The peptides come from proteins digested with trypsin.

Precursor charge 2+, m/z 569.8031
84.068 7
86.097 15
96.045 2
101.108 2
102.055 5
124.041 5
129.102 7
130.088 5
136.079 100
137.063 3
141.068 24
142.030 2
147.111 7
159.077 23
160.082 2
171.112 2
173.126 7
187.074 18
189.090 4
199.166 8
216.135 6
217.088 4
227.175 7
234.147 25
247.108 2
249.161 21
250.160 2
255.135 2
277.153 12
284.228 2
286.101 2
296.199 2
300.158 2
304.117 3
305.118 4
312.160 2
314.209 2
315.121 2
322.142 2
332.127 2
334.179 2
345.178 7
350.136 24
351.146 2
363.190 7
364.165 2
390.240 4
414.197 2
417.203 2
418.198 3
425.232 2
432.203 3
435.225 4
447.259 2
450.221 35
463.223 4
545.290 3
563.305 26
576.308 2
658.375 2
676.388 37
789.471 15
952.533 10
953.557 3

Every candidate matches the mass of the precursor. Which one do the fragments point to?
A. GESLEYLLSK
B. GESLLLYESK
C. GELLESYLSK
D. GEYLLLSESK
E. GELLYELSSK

Answer: D
Totals of matched b and y ions: 4 for A, 5 for B, 5 for C, 12 for D and 7 for E.

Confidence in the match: confident
Explained peaks: 86.097 is immonium L/I | 101.108 is immonium K | 102.055 is immonium E | 129.102 is y1-H2O | 130.088 is y1-NH3 | 136.079 is immonium Y | 147.111 is y1 | 159.077 is a2 | 160.082 is a2 13C | 187.074 is b2 | 216.135 is y2-H2O | 227.175 is int. LL | 234.147 is y2 | 249.161 is int. YL-CO | 250.160 is int. YL-CO 13C | 277.153 is int. YL | 286.101 is int. SES-H2O | 296.199 is int. LLS-H2O | 304.117 is int. SES | 314.209 is int. LLS | 322.142 is a3 | 332.127 is b3-H2O | 345.178 is y3-H2O | 350.136 is b3 | 351.146 is b3 13C | 363.190 is y3 | 390.240 is int. YLL | 417.203 is int. LSES | 432.203 is y4-H2O | 435.225 is a4 | 450.221 is y4 | 463.223 is b4 | 545.290 is y5-H2O | 563.305 is y5 | 576.308 is b5 | 658.375 is y6-H2O | 676.388 is y6 | 789.471 is y7 | 952.533 is y8